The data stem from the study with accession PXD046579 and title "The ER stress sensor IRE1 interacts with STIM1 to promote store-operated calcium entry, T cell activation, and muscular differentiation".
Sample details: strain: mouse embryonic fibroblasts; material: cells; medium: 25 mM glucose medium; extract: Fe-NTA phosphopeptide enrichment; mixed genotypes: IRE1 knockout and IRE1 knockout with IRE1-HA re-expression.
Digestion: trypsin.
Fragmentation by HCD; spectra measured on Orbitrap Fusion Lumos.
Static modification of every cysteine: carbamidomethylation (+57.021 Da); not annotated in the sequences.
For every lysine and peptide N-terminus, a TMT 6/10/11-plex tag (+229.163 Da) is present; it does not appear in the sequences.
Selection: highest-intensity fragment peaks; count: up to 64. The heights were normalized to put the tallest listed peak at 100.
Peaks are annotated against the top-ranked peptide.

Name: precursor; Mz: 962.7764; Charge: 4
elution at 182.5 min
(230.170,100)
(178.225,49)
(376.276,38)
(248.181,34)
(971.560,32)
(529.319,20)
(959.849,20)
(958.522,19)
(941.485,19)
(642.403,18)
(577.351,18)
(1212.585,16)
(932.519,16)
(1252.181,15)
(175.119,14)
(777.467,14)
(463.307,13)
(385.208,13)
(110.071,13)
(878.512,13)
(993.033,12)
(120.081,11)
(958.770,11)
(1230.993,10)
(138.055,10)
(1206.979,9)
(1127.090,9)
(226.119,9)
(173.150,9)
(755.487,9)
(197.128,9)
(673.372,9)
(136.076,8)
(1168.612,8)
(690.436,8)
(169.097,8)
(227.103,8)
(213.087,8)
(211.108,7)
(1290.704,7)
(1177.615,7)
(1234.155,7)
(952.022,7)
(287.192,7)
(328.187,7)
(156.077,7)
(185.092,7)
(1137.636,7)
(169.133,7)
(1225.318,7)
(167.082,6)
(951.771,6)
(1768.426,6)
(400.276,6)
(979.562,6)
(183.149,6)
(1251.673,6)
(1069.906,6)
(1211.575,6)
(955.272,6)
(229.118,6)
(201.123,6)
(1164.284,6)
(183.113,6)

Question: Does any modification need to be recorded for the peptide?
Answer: No, none to report.

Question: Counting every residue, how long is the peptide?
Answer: Its length is 31 residues.

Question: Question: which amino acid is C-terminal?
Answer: K, lysine.

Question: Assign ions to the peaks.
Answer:
376.276 → y1 +K
463.307 → y2 +S
577.351 → y3 +N
690.436 → y4 +L
777.467 → y5 +S
878.512 → y6 +T
979.562 → y7 +T
1137.636 → y9 +SA
1251.673 → y10 +N
932.519 → y15^2
1252.181 → y21^2
959.849 → y24^3 +MSR
287.192 → b1 +G
400.276 → b2 +L
529.319 → b3 +E
642.403 → b4 +I
755.487 → b5 +L
971.560 → b7 +TD
673.372 → b10^2 +MSR
993.033 → b16^2
1127.090 → b18-17^2
1177.615 → b19-17^2
1234.155 → b20-17^2
1290.704 → b21-17^2
958.522 → precursor-17^4
169.133 → internal PV-28
183.113 → internal LS-18
197.128 → internal PV
201.123 → internal LS
230.170 → cleaved tag
958.770 → precursor-17^4+i

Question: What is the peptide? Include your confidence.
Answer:
#1 GLEILTDMSRPVQLSDRETLLNSATTSLNSK (prob. 99%)